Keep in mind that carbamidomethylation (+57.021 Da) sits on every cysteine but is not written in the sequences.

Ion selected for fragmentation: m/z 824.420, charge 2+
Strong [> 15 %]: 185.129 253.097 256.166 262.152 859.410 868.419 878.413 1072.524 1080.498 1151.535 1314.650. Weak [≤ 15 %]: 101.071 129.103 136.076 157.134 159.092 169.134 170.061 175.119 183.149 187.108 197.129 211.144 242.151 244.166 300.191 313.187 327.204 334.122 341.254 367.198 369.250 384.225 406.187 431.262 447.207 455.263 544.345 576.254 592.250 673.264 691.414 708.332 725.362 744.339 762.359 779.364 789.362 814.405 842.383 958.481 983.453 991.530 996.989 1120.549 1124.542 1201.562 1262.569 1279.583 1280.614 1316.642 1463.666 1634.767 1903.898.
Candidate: IAALQAPDGSFSLDSR
Probability: 99%
Alternatives: none in contention
Chemical formula: C71H114N20O25
Bonds covered: 9 of 15
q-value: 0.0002
Source protein: VWFA domain-containing protein (Tb07.26A24.970, Q57X62)
Protein's organism: Trypanosoma brucei
Annotation:
Imm-Q: 101.07
a(2): 157.13
y(1): 175.12
b(2): 185.13
b(3): 256.17
y(2): 262.15
int ALQ: 313.19
a(4): 341.25
b(4): 369.25
int AALQ: 384.23
y(8): 868.42
y(9): 983.45
y(10): 1080.50
y(11): 1151.54
y(12)-NH3: 1262.57
y(12): 1279.58

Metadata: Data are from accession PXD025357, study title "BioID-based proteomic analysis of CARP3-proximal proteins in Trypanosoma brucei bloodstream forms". Species: Trypanosoma brucei. Recorded for this sample: material: cells; time: bloodstream form. The peptides result from digestion with trypsin. MS instrument: Q Exactive. The software merged each recognised isotope cluster into one peak at charge 1.